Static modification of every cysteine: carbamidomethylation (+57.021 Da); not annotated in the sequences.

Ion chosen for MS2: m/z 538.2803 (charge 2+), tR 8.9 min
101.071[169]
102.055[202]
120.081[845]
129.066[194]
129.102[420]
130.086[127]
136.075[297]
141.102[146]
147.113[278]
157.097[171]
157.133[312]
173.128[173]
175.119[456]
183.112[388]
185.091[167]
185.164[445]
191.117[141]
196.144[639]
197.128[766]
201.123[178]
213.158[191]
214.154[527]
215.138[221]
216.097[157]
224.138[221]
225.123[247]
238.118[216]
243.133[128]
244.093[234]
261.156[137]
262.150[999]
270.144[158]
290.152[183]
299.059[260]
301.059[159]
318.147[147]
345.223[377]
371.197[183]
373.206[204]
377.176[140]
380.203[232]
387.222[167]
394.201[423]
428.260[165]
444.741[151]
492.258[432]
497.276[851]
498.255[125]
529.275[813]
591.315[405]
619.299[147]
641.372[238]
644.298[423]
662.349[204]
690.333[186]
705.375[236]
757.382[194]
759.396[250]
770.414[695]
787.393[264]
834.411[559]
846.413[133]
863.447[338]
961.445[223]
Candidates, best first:
#1 QIENVM[+15.9949]GLR (confidence 98%)
Modified residues: oxidation on M6; Calculated mass: 1074.5492 Da; Share of listed intensity explained: 30%; Cleavages seen: 5 of 8; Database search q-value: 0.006; Protein: Uncharacterized protein (DDB_G0273247, Q557C7); Species: Dictyostelium discoideum; Order taken from the database: Q1-I2, N4-V5, G7-L8
Annotated peaks: 529.275 -> precursor-H2O++, 770.414 -> y7-CH4SO+, 834.411 -> y7+, 214.154 -> a2+, 175.119 -> y1+, 492.258 -> y4+, 345.223 -> y3+, 225.123 -> b2-NH3+, 641.372 -> y6-CH4SO+, 705.375 -> y6+, 224.138 -> b2-H2O+, 238.118 -> y4-NH3++, 102.055 -> E immonium, 371.197 -> b3+, 101.071 -> a1+, 428.260 -> y4-CH4SO+, 318.147 -> int M[+15.9949]GL

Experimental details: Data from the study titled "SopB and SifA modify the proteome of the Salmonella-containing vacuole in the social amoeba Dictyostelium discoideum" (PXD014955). The study covers Dictyostelium discoideum and Salmonella enterica subsp. enterica serovar Typhimurium str. 14028S. Recorded for this sample: fraction: gel slice 3. The peptides come from proteins digested with trypsin. Setup: Q Exactive, HCD.